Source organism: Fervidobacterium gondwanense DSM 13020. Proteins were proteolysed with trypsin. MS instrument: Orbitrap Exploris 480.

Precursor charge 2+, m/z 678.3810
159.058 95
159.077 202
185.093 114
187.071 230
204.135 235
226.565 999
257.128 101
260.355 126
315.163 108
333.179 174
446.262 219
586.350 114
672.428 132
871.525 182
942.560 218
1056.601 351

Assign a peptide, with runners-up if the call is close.
#1 DAINAAQLLIEGK | 99%

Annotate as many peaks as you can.
159.077 (a2+), 187.071 (b2+), 204.135 (y2+), 315.163 (y3-H2O+), 333.179 (y3+), 446.262 (y4+), 672.428 (y6+), 871.525 (y8+), 942.560 (y9+), 1056.601 (y10+)

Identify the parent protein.
Monosaccharide ABC transporter substrate-binding protein, CUT2 family (SAMN02745226_00333, A0A1M7RY77), residues 300 to 312.